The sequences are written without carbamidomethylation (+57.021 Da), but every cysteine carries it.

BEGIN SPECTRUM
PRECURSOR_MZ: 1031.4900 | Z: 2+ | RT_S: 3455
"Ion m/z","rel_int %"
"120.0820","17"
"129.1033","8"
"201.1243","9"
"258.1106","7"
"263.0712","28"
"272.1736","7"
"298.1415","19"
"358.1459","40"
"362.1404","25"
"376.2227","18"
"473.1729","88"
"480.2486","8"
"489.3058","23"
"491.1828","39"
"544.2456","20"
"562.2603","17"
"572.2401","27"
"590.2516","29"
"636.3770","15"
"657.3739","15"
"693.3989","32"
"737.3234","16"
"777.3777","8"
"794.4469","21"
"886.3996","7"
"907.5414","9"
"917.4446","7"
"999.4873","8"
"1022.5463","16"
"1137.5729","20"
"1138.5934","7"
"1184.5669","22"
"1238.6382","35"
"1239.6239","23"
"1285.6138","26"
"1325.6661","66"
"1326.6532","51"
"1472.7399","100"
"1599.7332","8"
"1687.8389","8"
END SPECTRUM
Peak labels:
y3: 376.2227
y4: 489.3058
y5: 636.3770
y6: 693.3989
y7: 794.4469
y8: 907.5414
y9: 1022.5463
y10: 1137.5729
y11: 1238.6382
y12: 1325.6661
y13: 1472.7399
y16^2+: 917.4446
b4: 491.1828
b5: 590.2516
b6: 737.3234
y1-H2O: 129.1033
b3-H2O: 358.1459
b4-H2O: 473.1729
b5-H2O: 572.2401
a2: 201.1243
a5: 562.2603
int(M[Oxidation]D): 263.0712
int(VM[Oxidation]D): 362.1404
imm(F): 120.0820
ID: EVM[Oxidation]DVFSTDDLTGFLQTK (0.90)
Mods: oxidation on M3 | Formula: C90H140N20O33S | Calculated monoisotopic mass: 2060.9612 Da | Precursor mass error: +2.0 ppm | Intensity explained: 74% | Source protein: rRNA methyltransferase 1, mitochondrial (MRM1, Q6IN84) | Position in protein: 197-214 | Organism: Homo sapiens | Observed mass: 2060.965 Da

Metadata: The sample analysed here came from Homo sapiens. Fragmentation = HCD.